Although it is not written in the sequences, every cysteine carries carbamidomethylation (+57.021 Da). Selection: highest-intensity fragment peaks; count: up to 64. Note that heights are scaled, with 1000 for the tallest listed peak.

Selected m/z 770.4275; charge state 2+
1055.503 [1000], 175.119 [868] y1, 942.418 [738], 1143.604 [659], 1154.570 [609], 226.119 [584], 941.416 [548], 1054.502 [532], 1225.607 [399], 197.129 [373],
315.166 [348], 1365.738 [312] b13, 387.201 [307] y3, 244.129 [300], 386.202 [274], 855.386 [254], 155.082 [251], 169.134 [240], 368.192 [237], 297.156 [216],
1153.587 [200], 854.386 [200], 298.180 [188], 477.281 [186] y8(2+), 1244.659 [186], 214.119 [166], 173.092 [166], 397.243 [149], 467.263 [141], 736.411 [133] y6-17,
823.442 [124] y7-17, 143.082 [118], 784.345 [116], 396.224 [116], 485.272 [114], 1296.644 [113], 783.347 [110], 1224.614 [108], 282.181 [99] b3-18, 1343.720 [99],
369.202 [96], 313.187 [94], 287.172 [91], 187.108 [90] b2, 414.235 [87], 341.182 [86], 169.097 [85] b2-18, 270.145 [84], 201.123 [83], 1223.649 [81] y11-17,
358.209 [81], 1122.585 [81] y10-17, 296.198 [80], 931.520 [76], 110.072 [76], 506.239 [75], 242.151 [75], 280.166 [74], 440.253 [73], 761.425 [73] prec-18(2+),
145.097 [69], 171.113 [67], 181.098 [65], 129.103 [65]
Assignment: VSLTADLSPLRPDR (strong, 90%)
Modified residues: none
Molecular formula: C66H114N20O22
Theoretical neutral mass: 1538.8417 Da
Cleavages seen: 4 of 13
Order taken from the database: V1-S2, L3-D6, L7-R11, P12-D13
Probable co-eluting peptide: ATAAAVLSANYMAER [z=2] - b2 173.092, b3 244.129, b4 315.166, b5 386.202, b6 485.272, y4 506.239, y6 783.347, y7 854.386, y8 941.416, y9 1054.502, y11 1224.614

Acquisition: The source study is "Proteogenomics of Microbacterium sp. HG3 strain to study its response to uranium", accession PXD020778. Origin (species): Microbacterium sp. Conditions of this sample: strain: HG3. Digestion: trypsin. Instrument | Q Exactive HF.